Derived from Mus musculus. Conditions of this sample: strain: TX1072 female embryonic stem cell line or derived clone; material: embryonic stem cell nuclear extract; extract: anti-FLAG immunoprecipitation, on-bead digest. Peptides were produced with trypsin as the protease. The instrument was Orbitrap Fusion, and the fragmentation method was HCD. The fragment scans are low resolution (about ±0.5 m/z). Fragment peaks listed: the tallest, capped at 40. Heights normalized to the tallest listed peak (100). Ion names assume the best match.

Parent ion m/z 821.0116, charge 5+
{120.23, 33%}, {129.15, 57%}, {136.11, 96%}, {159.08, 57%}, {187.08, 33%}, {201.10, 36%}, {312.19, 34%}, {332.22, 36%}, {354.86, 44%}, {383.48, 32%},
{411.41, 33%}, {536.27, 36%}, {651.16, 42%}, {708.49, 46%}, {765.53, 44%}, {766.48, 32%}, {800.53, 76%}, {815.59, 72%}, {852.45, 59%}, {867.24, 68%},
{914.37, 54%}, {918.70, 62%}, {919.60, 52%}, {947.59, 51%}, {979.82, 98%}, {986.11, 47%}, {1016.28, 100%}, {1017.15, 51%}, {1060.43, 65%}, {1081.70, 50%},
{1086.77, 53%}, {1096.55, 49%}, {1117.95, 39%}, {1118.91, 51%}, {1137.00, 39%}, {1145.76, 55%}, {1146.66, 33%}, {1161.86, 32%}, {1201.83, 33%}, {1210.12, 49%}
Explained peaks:
- immonium F, 120.23
- immonium Y, 136.11
- immonium W, 159.08
- y2, 312.19
- y6++, 354.86
- y7++, 383.48
- y3, 411.41
- b4, 536.27
- y6, 708.49
- y7, 765.53
- y8, 852.45
- y23+++, 918.70
- y17++, 1016.28
- y18++, 1081.70
- y10, 1096.55
- y19++, 1145.76
Assignment: YSVWIGGSILASLSTFQQMWISKQEYDESGPSIVHR picked at isotope +1 - strong
Elemental formula: C186H279N47O56S; Neutral mass: 4100.022 Da (M+1 peak); Stretches of unproven order: Y1-W4, I5-L13, S14-Q17, W20-Y26, D27-E28, P31-I33, H35-R36